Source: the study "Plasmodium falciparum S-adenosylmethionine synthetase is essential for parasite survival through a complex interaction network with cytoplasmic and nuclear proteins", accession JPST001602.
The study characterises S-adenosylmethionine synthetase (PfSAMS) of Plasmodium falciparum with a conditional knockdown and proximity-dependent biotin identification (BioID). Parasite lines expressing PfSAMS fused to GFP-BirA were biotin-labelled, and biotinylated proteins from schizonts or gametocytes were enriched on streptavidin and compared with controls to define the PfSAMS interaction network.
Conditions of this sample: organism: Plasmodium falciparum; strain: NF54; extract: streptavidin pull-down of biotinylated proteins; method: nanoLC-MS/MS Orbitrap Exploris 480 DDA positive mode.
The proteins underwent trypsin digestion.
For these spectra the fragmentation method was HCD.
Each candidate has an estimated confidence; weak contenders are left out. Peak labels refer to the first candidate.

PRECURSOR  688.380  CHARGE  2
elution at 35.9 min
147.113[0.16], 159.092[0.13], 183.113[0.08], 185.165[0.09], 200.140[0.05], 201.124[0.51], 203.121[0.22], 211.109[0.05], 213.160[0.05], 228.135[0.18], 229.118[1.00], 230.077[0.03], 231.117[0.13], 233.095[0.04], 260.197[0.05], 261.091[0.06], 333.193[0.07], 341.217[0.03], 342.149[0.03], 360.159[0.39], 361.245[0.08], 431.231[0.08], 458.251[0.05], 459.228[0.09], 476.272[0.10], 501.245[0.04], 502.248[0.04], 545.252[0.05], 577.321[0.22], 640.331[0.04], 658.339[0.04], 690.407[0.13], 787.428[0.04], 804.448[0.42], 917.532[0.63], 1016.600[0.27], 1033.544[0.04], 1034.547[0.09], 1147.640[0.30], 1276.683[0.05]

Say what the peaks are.
mz,ion
147.113,y1 +K
260.197,y2 +L
361.245,y3 +T
476.272,y4 +D
577.321,y5 +T
690.407,y6 +I
804.448,y7 +N
917.532,y8 +I
1016.600,y9 +V
1147.640,y10 +M
1276.683,y11 +E
229.118,b2 +VE
360.159,b3 +M
459.228,b4 +V
787.428,y7-NH3
211.109,b2-H2O
342.149,b3-H2O
201.124,a2
431.231,a4
185.165,int(VI-CO)
200.140,int(IN-CO)
203.121,int(MV-CO)
213.160,int(VI)
228.135,int(IN)
231.117,int(MV)
233.095,int(EM-CO)
261.091,int(EM)
341.217,int(INI)

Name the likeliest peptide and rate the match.
VEMVINITDTLK
Conf.: 0.99
Competing matches: none